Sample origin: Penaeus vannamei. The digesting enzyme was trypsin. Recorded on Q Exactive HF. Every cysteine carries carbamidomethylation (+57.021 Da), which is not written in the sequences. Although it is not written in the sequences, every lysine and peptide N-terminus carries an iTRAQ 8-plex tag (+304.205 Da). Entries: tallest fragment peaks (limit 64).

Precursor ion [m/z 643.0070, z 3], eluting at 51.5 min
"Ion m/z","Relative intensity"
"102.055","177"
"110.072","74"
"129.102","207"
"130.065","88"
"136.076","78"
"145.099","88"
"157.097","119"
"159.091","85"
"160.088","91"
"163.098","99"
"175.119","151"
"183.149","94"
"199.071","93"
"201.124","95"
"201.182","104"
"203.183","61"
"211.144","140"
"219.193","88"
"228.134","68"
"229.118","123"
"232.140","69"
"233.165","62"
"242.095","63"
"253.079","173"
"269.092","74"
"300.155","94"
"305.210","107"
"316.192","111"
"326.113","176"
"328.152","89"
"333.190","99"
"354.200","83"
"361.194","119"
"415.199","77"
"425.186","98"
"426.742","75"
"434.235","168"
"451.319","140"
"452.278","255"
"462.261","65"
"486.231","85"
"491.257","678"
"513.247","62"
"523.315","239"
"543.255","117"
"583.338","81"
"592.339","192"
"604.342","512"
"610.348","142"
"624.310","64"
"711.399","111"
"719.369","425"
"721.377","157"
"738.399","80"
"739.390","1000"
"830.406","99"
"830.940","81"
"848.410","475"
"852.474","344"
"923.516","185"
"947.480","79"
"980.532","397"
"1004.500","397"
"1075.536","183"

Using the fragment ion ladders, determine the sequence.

The precursor is at m/z 643.0070, its charge is 3+, and its neutral mass is 1925.999 Da.

With water plus a proton (19.018) as the starting point, the y ladder from the C-terminus reads:
y1 175.119: +156.101 = R
y2 232.140: +57.021 = G
y3 333.190: +101.050 = T
y4 434.235: +101.045 = T
y5 491.257: +57.022 = G
y6 604.342: +113.085 = L/I
y7 719.369: +115.027 = D
y8 848.410: +129.041 = E
y9 947.480: +99.070 = V
y10 1004.500: +57.020 = G
y11 1075.536: +71.036 = A
The whole peptide (MH+) lies 851.47 above the last y ion, matching a gap, left open

b ions: N-terminus first, starting mass one proton (1.007):
b1 452.278: +451.271 = F with the terminal +304.21
b2 523.315: +71.037 = A
b3 610.348: +87.033 = S
b4 739.390: +129.042 = E
b5 852.474: +113.084 = L/I
b6 923.516: +71.042 = A
b7 980.532: +57.016 = G

Peptide matched to the spectrum: FASEIAGVEDLGTTGR, computed mass 1926.000 Da. Note that the steps do not separate L from I.

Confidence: near certain
Fragment matches:
| m/z | ion |
|---|---|
| 175.12 | y1 |
| 232.14 | y2 |
| 333.19 | y3 |
| 434.24 | y4 |
| 491.26 | y5 |
| 604.34 | y6 |
| 719.37 | y7 |
| 848.41 | y8 |
| 947.48 | y9 |
| 1004.50 | y10 |
| 1075.54 | y11 |
| 452.28 | b1 |
| 523.32 | b2 |
| 610.35 | b3 |
| 739.39 | b4 |
| 852.47 | b5 |
| 923.52 | b6 |
| 980.53 | b7 |
| 830.41 | y8-H2O |
| 592.34 | b3-H2O |
| 721.38 | b4-H2O |
| 711.40 | a4 |
| 129.10 | internal GV-CO |
| 157.10 | internal GV |
| 201.12 | internal VE-CO |
| 228.13 | internal AGV |
| 229.12 | internal VE |
| 102.06 | imm E |
| 305.21 | intact tag |